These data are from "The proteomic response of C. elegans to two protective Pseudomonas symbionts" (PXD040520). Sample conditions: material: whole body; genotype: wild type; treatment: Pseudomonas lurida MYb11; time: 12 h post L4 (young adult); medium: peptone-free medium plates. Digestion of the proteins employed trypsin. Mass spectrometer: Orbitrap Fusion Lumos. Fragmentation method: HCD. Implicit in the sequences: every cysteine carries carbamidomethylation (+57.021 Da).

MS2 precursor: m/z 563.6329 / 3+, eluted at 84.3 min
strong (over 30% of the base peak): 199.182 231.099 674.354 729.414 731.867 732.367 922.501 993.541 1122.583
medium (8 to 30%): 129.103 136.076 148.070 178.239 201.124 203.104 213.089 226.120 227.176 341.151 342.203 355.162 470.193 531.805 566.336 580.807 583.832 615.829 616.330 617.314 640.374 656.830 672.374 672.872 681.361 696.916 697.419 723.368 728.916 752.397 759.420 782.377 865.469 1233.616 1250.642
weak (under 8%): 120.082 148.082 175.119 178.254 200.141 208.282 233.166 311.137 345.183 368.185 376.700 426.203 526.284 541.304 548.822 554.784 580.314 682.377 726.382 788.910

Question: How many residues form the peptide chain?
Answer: Residue count: 15.

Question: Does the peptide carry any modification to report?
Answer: No, none to report.

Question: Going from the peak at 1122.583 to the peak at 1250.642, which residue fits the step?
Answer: Gap: 128.059 | Match: glutamine (Q) | Residue mass: 128.059

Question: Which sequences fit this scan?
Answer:
#1 LIDPQEAGLADQYKK (very high)

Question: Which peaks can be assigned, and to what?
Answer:
ion	m/z
y1-H2O	129.103
Y immonium	136.076
a2	199.182
internal-DP	213.089
internal-PQ	226.120
b2	227.176
b3	342.203
internal-PQE	355.162
y6-NH3²⁺	368.185
y6²⁺	376.700
internal-PQEA	426.203
internal-DPQE	470.193
y4	566.336
y11-NH3²⁺	617.314
y12²⁺	674.354
y5	681.361
y13²⁺	731.867
y13²⁺ iso1	732.367
y6	752.397
y8	922.501
y9	993.541
y10	1122.583
b12-H2O	1233.616
y11	1250.642

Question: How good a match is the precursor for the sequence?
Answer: Calculated m/z: 563.6333; error: -0.7 ppm.

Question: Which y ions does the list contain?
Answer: y4, y5, y6, y8, y9, y10, y11, y12 and y13.